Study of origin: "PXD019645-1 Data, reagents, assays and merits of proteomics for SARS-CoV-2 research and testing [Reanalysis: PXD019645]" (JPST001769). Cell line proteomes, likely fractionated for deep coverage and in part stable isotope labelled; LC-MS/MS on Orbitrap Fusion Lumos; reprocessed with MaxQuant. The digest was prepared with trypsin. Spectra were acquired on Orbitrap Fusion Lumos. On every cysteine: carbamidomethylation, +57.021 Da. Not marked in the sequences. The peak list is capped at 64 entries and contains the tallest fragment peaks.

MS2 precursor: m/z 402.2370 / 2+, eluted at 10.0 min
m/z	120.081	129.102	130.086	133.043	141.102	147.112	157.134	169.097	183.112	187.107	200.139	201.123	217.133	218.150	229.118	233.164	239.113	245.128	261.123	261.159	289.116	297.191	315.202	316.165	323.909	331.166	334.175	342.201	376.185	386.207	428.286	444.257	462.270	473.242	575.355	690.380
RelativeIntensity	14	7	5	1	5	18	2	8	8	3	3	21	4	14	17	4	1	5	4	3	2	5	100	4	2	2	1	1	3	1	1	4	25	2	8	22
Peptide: IDIFPAK (99%)
Modified residues: none
Calculated monoisotopic mass: 802.4589 Da
Share of listed intensity explained: 92%
Bonds covered: 6 of 6
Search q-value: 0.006
Neutral mass: 802.459 Da
Identified fragments: 315.20 y3; 462.27 y4; 690.38 y6; 201.12 a2; 147.11 y1; 229.12 b2; 218.15 y2; 120.08 imm(F); 169.10 int. PA; 575.36 y5; 129.10 y1-H2O; 245.13 int. FP; 141.10 int. PA-CO; 130.09 y1-NH3; 297.19 y3-H2O; 233.16 int. IF-CO; 444.26 y4-H2O; 316.17 int. FPA; 217.13 int. FP-CO; 376.19 int. DIF; 200.14 y2-H2O; 261.16 int. IF; 473.24 int. DIFP; 342.20 b3